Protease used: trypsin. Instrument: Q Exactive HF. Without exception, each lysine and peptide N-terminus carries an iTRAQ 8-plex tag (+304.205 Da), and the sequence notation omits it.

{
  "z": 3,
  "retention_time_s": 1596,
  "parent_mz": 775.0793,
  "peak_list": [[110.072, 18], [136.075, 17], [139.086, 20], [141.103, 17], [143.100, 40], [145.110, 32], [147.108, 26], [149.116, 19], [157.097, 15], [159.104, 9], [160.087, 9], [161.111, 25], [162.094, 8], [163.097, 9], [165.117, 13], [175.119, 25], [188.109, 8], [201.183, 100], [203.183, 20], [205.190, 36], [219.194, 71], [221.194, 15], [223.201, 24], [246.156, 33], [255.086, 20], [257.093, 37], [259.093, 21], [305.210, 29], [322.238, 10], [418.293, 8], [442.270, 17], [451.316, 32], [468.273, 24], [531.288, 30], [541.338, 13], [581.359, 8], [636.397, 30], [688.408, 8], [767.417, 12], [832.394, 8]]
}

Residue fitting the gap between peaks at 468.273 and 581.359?
With a residue mass of 113.084, leucine or isoleucine (L/I) matches the gap of 113.086.

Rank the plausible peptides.
- YLADKYEWDVGEAR	99%

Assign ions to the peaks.
- imm(Y), 136.075
- y1, 175.119
- y2, 246.156
- whole tag, 305.210
- b1, 468.273
- y5, 531.288
- b2, 581.359
- b4, 767.417
- y7, 832.394

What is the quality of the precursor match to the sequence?
The mass error is +2.4 ppm, as the calculated m/z is 775.0775.

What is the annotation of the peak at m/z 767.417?
m/z 767.417 corresponds to b4, i.e. the first 4 residues (YLAD), charge 1+.

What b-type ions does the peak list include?
b1, b2 and b4.

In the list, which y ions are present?
y1, y2, y5 and y7.